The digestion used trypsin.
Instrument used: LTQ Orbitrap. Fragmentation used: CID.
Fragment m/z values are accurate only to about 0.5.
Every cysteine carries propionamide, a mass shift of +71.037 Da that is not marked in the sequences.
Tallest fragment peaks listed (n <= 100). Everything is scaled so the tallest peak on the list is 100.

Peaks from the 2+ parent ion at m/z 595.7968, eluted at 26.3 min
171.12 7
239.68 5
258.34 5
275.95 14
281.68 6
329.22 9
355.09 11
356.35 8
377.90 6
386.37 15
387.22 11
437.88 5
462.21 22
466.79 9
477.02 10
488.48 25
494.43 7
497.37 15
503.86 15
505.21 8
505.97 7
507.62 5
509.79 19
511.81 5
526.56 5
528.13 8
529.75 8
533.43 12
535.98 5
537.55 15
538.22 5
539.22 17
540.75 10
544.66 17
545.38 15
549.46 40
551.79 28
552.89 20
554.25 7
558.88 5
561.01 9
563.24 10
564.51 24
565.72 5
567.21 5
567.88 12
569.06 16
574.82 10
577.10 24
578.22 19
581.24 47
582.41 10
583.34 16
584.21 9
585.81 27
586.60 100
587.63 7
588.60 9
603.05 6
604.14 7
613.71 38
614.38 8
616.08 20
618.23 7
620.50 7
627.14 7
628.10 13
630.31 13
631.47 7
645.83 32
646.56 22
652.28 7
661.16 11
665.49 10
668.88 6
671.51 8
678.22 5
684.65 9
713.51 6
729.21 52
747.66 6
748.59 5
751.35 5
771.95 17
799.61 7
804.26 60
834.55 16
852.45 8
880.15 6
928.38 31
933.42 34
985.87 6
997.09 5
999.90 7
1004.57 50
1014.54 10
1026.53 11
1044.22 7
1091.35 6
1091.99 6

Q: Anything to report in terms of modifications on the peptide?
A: Modifications to report: none.

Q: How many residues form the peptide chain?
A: 12 residues.

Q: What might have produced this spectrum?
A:
1. VSAESAALGEEK: 99%

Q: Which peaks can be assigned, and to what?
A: 275.95 y2; 462.21 y4; 545.38 b6; 586.60 precursor-H2O^2; 616.08 b7; 729.21 b8; 804.26 y8; 933.42 y9; 1004.57 y10; 1026.53 b11-H2O; 1091.35 y11

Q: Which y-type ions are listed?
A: y2, y4, y8, y9, y10 and y11.

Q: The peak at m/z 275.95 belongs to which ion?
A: It is y2 at m/z 275.95: the last 2 residues (EK), charge 1+.

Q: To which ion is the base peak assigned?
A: At m/z 586.60: precursor-H2O^2, corresponding to the whole peptide after loss of water.

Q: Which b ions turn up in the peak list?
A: b6, b7 and b8.